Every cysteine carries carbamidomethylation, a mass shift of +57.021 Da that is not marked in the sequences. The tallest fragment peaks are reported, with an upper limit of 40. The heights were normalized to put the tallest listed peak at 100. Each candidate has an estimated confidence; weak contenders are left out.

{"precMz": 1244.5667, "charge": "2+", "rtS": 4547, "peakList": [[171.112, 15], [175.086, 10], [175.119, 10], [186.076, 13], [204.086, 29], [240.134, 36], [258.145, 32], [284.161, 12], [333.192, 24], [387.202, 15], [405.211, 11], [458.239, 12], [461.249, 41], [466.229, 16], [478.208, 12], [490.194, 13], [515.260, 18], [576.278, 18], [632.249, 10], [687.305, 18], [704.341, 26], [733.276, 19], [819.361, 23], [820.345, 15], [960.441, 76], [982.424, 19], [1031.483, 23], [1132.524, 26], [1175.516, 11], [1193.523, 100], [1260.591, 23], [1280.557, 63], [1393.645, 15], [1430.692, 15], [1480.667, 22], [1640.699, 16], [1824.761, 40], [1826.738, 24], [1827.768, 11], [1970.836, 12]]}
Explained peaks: {"b2": 171.11, "b3-H2O": 240.13, "b3": 258.15, "y2": 333.19, "y3-NH3": 387.20, "int GSIF": 405.21, "y4": 461.25, "int FGAW[Oxidation]": 478.21, "int PNYD": 490.19, "y5": 576.28, "y6-NH3": 687.31, "y6": 704.34, "int PNYDQD": 733.28, "y7": 819.36, "y8": 982.42, "y10-H2O": 1175.52, "y10": 1193.52, "y11": 1280.56, "y12": 1393.65, "y13": 1480.67, "y14": 1640.70, "y15-H2O": 1824.76, "y17": 1970.84}
Proposed peptides:
1) IGSIFGAW[Oxidation]CSLSPNYDQDGAWK	70%

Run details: Sample origin: Ovis aries. Label-free shotgun proteomics of sperm from tropically adapted hair rams classified as high or low semen freezability based on the loss of post-thaw motility. Each ram contributed two pooled sperm samples, from odd- and even-numbered collection days, each run in technical duplicate. The aim was to find proteins linked to sperm cryotolerance. The sample: strain: hair sheep. Protease for the digest: trypsin. The instrument in this experiment was Q Exactive Plus.